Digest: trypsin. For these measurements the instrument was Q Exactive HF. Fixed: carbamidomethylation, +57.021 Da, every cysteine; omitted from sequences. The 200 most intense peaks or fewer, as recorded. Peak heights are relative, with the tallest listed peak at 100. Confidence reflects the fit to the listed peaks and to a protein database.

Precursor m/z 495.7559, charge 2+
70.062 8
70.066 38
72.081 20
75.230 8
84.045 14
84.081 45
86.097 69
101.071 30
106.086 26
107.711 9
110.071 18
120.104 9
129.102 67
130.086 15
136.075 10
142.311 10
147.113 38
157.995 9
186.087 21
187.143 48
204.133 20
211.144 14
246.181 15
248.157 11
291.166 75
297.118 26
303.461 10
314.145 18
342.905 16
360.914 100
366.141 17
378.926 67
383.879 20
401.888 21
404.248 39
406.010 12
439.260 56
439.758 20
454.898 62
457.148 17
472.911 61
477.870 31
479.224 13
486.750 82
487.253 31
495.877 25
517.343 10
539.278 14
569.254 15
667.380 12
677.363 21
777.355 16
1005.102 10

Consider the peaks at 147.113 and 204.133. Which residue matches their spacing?
The gap is 57.020, which matches glycine (G), residue mass 57.021.

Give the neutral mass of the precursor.
Applying (m/z − 1.00728) × 2 yields 989.497 Da.

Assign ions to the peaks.
y1 147.113, y2 204.133, y3 291.166, y4 404.248, y6 677.363, b2 186.087, b3 314.145, y1-H2O 129.102, y1-NH3 130.086, b3-NH3 297.118, b4-NH3 457.148, b5-H2O 569.254, a1 101.071, precursor-H2O²⁺ 486.750, imm Q-NH3 84.045, imm K-NH3 84.081, imm L/I 86.097, precursor-H2O²⁺ isotope 487.253

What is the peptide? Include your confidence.
QGQCIISGK
Probability correct: 0.99

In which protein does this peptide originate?
YqfC (BATR1942_10990, A0ABM5LZF1), residues 59 to 67.

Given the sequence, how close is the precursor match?
The theoretical value, m/z 495.7555, yields a relative error of +0.8 ppm.